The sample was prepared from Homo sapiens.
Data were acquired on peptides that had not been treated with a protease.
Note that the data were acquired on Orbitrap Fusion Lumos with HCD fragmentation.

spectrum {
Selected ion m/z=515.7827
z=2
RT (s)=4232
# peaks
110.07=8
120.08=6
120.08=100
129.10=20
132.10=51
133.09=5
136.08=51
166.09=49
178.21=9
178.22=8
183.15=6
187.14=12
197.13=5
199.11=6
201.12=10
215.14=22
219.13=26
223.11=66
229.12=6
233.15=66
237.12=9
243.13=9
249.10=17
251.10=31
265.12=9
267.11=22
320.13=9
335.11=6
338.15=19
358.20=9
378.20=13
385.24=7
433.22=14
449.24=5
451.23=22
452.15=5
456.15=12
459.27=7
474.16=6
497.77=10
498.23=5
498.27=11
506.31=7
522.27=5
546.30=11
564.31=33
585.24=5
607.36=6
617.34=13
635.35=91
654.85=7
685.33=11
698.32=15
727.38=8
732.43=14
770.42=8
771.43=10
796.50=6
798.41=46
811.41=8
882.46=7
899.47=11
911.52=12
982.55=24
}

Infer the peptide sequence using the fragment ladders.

The precursor is at m/z 515.7827, its charge is 2+, and its neutral mass is 1029.551 Da.

Reading the b ions from the N-terminus, with a proton (1.007) as the start:
b2 267.11: +266.10 = perhaps E + H (order unknown)
b3 338.15: +71.04 = A
b4 451.23: +113.08 = L/I
b5 564.31: +113.08 = L/I
b6 635.35: +71.04 = A
b7 798.41: +163.06 = Y
b8 899.47: +101.06 = T
Beyond the last b ion, up to the whole peptide (MH+, less water): 113.08 = L/I

That gives [266.10]ALLAYTL; these steps do not settle the rest. Any L could be I.

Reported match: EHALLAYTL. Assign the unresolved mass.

266.10 = EH (calculated 266.102)
Total: 1029.549 Da calculated, 1029.551 Da from the precursor.

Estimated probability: 99%
Peak annotations: 132.10: y1; 233.15: y2; 267.11: b2; 338.15: b3; 451.23: b4; 564.31: b5; 635.35: b6; 798.41: b7; 899.47: b8; 215.14: y2-H2O; 378.20: y3-H2O; 449.24: y4-H2O; 249.10: b2-H2O; 320.13: b3-H2O; 433.22: b4-H2O; 546.30: b5-H2O; 617.34: b6-H2O; 607.36: a6; 770.42: a7; 237.12: int. YT-CO; 265.12: int. YT; 110.07: imm(H); 136.08: imm(Y)